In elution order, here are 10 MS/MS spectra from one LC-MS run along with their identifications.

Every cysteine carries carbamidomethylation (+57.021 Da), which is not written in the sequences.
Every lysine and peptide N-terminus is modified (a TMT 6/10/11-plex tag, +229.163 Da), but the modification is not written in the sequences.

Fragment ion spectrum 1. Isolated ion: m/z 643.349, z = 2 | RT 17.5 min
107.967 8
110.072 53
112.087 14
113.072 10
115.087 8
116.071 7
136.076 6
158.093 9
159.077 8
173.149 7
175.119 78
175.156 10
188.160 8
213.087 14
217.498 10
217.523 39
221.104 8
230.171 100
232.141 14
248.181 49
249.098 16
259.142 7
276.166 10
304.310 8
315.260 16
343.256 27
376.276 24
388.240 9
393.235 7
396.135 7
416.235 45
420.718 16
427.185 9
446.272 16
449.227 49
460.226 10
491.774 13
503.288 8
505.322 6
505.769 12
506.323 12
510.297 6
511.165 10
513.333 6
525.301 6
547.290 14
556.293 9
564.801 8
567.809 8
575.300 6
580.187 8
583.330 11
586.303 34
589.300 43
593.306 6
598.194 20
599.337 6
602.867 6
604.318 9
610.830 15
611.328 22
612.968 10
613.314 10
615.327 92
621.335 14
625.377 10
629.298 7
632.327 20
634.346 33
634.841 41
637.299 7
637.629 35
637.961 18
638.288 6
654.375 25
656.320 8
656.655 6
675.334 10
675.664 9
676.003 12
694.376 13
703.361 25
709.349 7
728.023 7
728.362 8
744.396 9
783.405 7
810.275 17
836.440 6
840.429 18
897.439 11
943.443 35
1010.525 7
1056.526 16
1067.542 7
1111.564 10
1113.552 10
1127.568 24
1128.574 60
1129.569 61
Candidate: LCEAHGITR
Match confidence: confident
Explained intensity: 38% | Bond coverage: 8 of 8
Marked peaks: intact tag 230.17, y1 175.12, immonium H 110.07, b6++ 449.23, precursor-NH3++ 634.84, y8 943.44, precursor-H2O++ 634.35, b1 343.26, b4 703.36, y6 654.38, b3 632.33, b5 840.43, a1 315.26, b5++ 420.72, y4 446.27, immonium R-NH3 112.09, b8-H2O++ 547.29, b7++ 505.77, y5 583.33, b6 897.44, b8 1111.56, y2 276.17, y1-NH3 158.09, b8++ 556.29, b2 503.29, y2-NH3 259.14, b7 1010.53, y7 783.41

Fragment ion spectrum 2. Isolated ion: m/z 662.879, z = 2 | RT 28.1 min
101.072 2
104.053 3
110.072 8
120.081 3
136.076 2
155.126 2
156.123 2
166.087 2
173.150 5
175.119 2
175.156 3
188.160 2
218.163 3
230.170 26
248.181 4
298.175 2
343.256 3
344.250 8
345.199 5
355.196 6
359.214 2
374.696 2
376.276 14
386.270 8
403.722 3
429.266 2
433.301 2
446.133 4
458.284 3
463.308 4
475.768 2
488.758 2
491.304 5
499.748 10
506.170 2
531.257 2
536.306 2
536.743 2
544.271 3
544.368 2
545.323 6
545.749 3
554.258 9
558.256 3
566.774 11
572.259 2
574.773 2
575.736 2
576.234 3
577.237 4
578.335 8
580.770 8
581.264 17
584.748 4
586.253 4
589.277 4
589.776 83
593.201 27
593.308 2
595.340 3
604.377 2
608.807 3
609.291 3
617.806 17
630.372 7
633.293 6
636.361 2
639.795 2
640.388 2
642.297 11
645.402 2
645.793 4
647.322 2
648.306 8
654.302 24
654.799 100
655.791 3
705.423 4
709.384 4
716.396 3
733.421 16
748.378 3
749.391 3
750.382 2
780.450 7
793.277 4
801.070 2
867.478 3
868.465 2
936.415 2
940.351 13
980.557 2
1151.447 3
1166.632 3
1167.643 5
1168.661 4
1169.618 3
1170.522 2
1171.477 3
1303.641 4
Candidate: DLSPYSGK
Match confidence: probable
Explained intensity: 11% | Bond coverage: 5 of 7 | From protein: Spectrin repeat containing nuclear envelope protein 1 (Syne1, A0ABK0LEP2) | Protein positions: 3020-3027
Marked peaks: intact tag 230.17, y1 376.28, y5 780.45, b3 545.32, b1 345.20, b2 458.28, y6 867.48, immonium Y 136.08, y7 980.56, y2 433.30

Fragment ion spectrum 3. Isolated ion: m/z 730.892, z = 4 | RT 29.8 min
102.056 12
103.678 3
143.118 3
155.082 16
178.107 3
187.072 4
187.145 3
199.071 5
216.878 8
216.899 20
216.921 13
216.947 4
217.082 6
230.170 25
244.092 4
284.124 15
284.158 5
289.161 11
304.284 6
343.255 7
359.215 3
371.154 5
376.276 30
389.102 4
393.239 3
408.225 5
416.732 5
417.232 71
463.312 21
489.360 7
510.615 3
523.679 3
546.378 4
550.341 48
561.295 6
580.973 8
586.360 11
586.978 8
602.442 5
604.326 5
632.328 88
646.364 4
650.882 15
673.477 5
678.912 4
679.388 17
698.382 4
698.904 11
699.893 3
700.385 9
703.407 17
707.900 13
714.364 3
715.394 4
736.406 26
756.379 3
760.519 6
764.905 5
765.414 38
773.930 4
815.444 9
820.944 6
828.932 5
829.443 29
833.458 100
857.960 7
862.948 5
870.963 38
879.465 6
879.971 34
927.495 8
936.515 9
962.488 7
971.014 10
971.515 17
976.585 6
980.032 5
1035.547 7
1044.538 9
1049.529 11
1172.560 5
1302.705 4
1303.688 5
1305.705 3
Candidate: IKVENEENDQTLSEPGESSK
Match confidence: confident
Explained intensity: 75% | Bond coverage: 15 of 19
Marked peaks: y6 833.46, y10++ 632.33, y6++ 417.23, y3 550.34, b11-H2O++ 870.96, b9++ 765.41, b11++ 879.97, y1 376.28, b10++ 829.44, y5 736.41, intact tag 230.17, y2 463.31, b13-NH3++ 971.52, y4 679.39, int PG 155.08, int EPG 284.12, b7++ 650.88, b8++ 707.90, immonium E 102.06, b8-H2O++ 698.90, b6++ 586.36, y8 1049.53, b13-H2O++ 971.01, b14++ 1044.54, y6-H2O 815.44, b12++ 936.52, b12-H2O++ 927.50, b14-H2O++ 1035.55, b1 343.26, y7 962.49, int SE 217.08, b10-NH3++ 820.94, b13++ 980.03, int SE-H2O 199.07, y6-H2O++ 408.23, int SEPG 371.15, int GE 187.07, int EN 244.09

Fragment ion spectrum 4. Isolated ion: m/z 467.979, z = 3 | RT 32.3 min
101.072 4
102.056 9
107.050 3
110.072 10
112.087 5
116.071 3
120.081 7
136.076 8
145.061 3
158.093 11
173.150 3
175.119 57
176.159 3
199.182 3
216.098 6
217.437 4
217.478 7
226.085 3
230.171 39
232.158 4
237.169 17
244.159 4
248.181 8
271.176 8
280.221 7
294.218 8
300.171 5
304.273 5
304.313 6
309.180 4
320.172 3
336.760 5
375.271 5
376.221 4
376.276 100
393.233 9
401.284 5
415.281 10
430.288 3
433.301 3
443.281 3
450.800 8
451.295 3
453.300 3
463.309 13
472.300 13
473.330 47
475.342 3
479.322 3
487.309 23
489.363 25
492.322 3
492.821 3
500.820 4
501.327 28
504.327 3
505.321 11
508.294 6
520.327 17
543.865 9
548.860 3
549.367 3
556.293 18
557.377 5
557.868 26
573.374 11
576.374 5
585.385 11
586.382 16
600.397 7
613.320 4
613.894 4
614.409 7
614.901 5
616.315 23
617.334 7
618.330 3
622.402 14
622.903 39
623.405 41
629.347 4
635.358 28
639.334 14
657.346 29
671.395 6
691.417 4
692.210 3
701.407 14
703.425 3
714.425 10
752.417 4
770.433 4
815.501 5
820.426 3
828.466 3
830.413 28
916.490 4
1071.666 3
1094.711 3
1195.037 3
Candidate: KLEATLIR
Match confidence: probable
Explained intensity: 23% | Bond coverage: 6 of 7 | From protein: Dipeptidyl peptidase 2 (Dpp7, Q9EPB1) | Protein positions: 473-480
Marked peaks: y1 175.12, intact tag 230.17, b5++ 501.33, b6++ 557.87, y1-NH3 158.09, y5 573.37, b3++ 415.28, immonium E 102.06, b1++ 294.22, y2-NH3 271.18, b4++ 450.80, b7++ 614.41, y7 815.50, y3 401.28, immonium R-NH3 112.09, b5-H2O++ iso1 492.82, b6-H2O++ iso1 549.37, b5-H2O++ 492.32, b6-H2O++ 548.86

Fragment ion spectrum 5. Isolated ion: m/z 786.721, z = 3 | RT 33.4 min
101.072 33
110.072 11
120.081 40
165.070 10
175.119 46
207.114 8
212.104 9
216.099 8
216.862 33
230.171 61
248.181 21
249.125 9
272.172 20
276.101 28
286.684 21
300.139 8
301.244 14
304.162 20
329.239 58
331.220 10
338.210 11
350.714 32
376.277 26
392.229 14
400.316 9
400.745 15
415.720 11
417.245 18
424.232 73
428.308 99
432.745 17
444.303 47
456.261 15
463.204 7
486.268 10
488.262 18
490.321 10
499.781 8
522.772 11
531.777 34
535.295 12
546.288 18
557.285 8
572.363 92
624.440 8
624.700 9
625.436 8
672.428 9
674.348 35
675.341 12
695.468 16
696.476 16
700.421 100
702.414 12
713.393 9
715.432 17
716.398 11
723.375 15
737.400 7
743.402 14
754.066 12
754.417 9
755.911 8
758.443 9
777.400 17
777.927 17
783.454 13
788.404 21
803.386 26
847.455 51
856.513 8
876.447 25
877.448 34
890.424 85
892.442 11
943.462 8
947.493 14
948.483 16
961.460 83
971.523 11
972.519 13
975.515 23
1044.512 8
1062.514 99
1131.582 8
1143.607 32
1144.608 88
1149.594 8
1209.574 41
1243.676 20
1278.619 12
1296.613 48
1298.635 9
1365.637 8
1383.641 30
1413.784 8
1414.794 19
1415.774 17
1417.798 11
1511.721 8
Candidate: TIQQM(+15.99)QSSFTASEQELER
Match confidence: confident
Explained intensity: 46% | Bond coverage: 17 of 17 | From protein: Kinectin 1 (Ktn1, A0A8I6A4W2) | Protein positions: 1148-1165
Marked peaks: b4 700.42, y9 1062.51, b3 572.36, y7 890.42, y8 961.46, intact tag 230.17, b5 847.46, y11 1296.61, b2 444.30, y1 175.12, y10 1209.57, immonium F 120.08, y5 674.35, immonium Q 101.07, y12 1383.64, int QM(+15.99) 276.10, y6 803.39, b6 975.52, y2 304.16, y3 417.25, y4 546.29, b5-CH4SO 783.45, b1 331.22, int FT 249.13, a4 672.43, int QS 216.10, b8-H2O 1131.58, y12-H2O 1365.64

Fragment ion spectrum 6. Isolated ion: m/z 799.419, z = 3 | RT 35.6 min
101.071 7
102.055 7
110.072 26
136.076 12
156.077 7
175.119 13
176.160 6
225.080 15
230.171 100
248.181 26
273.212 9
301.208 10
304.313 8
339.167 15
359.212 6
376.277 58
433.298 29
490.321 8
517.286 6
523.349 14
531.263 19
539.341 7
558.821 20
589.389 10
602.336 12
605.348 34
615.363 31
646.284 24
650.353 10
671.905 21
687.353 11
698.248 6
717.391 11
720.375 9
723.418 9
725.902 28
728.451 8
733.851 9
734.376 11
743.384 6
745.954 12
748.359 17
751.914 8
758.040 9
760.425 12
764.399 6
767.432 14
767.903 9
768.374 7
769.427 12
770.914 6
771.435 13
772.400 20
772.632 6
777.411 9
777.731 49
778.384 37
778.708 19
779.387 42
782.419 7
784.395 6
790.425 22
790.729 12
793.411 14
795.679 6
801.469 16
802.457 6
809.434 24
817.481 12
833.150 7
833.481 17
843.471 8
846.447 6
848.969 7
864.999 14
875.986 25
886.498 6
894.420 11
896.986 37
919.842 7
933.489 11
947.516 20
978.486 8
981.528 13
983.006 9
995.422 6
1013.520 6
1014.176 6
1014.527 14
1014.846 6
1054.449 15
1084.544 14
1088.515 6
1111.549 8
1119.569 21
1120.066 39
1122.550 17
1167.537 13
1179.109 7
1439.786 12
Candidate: GEDDKLILCDECNK
Match confidence: confident
Explained intensity: 30% | Bond coverage: 10 of 13 | From protein: Tyrosine-protein kinase BAZ1B (Baz1b, A6J0E2) | Protein positions: 1191-1204
Marked peaks: intact tag 230.17, y1 376.28, y4 779.39, b7++ 615.36, y10++ 875.99, b10++ 809.43, b4 646.28, b8++ 671.91, b6++ 558.82, b3 531.26, y6 1054.45, precursor-H2O+++ 793.41, y7 1167.54, y5 894.42, y3 650.35, b9++ 751.91, y2 490.32, immonium E 102.06

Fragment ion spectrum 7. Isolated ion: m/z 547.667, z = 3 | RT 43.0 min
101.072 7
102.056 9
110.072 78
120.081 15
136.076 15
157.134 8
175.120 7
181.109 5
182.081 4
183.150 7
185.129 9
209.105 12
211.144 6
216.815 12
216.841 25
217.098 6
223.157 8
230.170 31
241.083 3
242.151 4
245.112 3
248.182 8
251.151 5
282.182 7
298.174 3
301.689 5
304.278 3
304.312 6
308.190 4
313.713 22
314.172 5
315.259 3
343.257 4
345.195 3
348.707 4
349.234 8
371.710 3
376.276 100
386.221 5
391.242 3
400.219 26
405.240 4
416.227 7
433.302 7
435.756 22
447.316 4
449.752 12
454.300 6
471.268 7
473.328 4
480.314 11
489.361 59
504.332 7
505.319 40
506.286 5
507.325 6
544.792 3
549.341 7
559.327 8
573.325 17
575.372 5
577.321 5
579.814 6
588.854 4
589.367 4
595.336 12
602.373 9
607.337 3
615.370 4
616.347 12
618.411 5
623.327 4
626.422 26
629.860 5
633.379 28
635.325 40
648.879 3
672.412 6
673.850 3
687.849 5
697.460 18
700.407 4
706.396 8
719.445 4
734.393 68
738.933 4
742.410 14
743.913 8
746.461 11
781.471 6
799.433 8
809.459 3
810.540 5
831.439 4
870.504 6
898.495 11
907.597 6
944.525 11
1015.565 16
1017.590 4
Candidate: FEEVPIAHIK
Match confidence: confident
Explained intensity: 53% | Bond coverage: 8 of 9 | From protein: Mitochondrial ribosomal protein S11 (Mrps11, D4A040) | Protein positions: 129-138
Marked peaks: y1 376.28, immonium H 110.07, b4 734.39, y2 489.36, b3 635.33, intact tag 230.17, y3 626.42, y3++ 313.71, y4 697.46, b7 1015.57, immonium F 120.08, int AH 209.11, b6 944.53, immonium E 102.06, int IA 185.13, a4 706.40, y4++ 349.23, int HI-CO 223.16, int IA-CO 157.13, int PI-CO 183.15, int PIA 282.18, y6 907.60, y6++ 454.30, int PI 211.14, int HI 251.15, b2 506.29, int AH-CO 181.11, y5 810.54, b5 831.44, a3 607.34

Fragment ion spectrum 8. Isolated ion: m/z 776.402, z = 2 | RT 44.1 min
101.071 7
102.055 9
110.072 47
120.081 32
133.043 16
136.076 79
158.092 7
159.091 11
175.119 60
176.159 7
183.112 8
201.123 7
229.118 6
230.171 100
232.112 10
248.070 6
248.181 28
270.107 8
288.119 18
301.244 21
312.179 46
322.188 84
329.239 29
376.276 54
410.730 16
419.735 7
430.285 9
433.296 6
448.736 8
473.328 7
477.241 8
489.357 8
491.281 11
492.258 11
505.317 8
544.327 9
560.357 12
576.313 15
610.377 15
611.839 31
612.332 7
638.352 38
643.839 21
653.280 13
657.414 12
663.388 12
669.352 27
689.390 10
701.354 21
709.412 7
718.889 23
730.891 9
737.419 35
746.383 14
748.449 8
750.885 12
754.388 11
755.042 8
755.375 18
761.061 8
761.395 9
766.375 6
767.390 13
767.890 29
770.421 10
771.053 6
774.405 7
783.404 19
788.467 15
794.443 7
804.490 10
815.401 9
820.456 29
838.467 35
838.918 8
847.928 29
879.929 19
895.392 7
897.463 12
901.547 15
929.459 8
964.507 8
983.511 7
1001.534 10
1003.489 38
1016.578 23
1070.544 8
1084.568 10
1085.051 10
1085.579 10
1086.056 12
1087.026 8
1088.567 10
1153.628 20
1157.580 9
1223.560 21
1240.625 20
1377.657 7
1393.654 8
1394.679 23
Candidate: VTNLFCFEHR
Match confidence: confident
Explained intensity: 29% | Bond coverage: 8 of 9 | From protein: Zinc finger protein-like 1 (Zfpl1, A6HZD4) | Protein positions: 11-20
Marked peaks: intact tag 230.17, y1 175.12, immonium H 110.07, y2 312.18, immonium F 120.08, precursor-NH3++ 767.89, b1 329.24, a1 301.24, y9 1223.56, b8 1240.63, immonium C(cam) 133.04, precursor-H2O++ 767.39, b4 657.41, b5 804.49, b3 544.33, immonium E 102.06, b2 430.29, b6 964.51, y6 895.39, b9 1377.66, y1-NH3 158.09

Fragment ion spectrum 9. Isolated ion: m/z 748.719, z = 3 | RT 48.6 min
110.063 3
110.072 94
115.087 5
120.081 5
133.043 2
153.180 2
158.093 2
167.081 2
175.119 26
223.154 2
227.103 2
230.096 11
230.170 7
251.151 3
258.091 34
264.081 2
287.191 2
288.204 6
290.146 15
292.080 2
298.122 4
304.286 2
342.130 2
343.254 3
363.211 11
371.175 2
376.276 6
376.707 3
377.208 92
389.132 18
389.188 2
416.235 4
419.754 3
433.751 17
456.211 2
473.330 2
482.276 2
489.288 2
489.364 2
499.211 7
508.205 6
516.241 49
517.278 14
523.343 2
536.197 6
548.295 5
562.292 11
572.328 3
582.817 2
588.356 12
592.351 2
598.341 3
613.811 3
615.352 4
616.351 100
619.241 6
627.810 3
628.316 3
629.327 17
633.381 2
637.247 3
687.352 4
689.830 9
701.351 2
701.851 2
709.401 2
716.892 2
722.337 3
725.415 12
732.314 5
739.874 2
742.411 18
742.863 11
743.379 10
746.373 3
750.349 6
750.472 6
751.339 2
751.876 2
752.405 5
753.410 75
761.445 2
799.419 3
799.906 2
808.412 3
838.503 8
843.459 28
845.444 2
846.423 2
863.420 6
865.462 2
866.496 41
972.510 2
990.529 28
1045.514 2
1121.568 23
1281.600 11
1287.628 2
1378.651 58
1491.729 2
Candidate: GETVHLPCMFTLIPEDR
Match confidence: confident
Explained intensity: 85% | Bond coverage: 15 of 16 | From protein: Coxsackie virus and adenovirus receptor-like 1 (Cxadrl1, G3V9H2) | Protein positions: 284-300
Marked peaks: b4 616.35, immonium H 110.07, b5++ 377.21, b5 753.41, y11 1378.65, y4 516.24, b6 866.50, int PC 258.09, y8 990.53, y7 843.46, y1 175.12, y9 1121.57, int PCM 389.13, y6 742.41, y5 629.33, b6++ 433.75, y2 290.15, b3 517.28, a4 588.36, a5 725.42, y10 1281.60, int PC-CO 230.10, b8++ 562.29, b11-H2O++ 742.86, y11++ 689.83, a6 838.50, y4-NH3 499.21, intact tag 230.17, int PCMF 536.20, immonium F 120.08, b2 416.24, int PCMFT 637.25, b9++ iso1 628.32, b9++ 627.81, b4-H2O 598.34, b12++ 808.41, int HL 251.15, y12++ 746.37, int PE 227.10, int LPC 371.18, immonium C(cam) 133.04, b11++ 751.88, b7++ 482.28, y12 1491.73, int HL-CO 223.15, b10++ iso1 701.85, int CM 292.08, int PED 342.13, a3 489.29, y8-H2O 972.51, b10++ 701.35, int CM-CO 264.08, y1-NH3 158.09, b1 287.19

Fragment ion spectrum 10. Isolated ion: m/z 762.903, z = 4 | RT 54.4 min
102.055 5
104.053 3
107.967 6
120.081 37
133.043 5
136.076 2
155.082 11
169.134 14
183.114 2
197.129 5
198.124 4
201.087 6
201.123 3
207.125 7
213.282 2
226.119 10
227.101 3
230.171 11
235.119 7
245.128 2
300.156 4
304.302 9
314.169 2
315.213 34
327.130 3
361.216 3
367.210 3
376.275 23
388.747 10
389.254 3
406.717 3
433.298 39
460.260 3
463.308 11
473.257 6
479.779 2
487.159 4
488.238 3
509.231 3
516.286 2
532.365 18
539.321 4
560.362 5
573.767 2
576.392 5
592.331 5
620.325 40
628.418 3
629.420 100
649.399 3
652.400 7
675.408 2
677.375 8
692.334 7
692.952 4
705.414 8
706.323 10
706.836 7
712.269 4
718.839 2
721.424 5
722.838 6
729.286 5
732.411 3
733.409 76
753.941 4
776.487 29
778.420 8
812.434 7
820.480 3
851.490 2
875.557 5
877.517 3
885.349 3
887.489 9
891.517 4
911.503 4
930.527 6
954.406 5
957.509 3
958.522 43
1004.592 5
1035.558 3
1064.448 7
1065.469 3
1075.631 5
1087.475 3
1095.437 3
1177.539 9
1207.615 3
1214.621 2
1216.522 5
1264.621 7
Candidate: ENFLPGAPDNCLESSLAEVFPVGK
Match confidence: confident
Explained intensity: 70% | Bond coverage: 13 of 23 | From protein: Fructose-2,6-bisphosphatase TIGAR (Tigar, A0A0G2K8S8) | Protein positions: 151-174
Marked peaks: y4 629.42, b4 733.41, b7 958.52, b3 620.33, y2 433.30, immonium F 120.08, y4++ 315.21, y5 776.49, y1 376.28, y3 532.37, int PV-CO 169.13, intact tag 230.17, int PG 155.08, y5++ 388.75, int PGA 226.12, b6 887.49, a4 705.41, int AE 201.09, a7 930.53, b2 473.26, int PDNCLE 729.29, a3 592.33, y8 1075.63, immonium C(cam) 133.04, y6 875.56, immonium E 102.06, y7 1004.59, int PV 197.13, int PDNC 487.16, int AEV 300.16, int SL 201.12, int PDN 327.13, int FP 245.13, int SL-H2O 183.11, int LAE 314.17

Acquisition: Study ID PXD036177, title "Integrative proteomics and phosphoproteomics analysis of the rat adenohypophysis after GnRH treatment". Sample organism: Rattus norvegicus. Conditions of this sample: material: adenohypophysis; multiplexed conditions: negative control and GnRH (gonadorelin) treated. Peptides were produced with trypsin as the protease. The mass spectrometer used was Q Exactive HF, with HCD as the fragmentation method.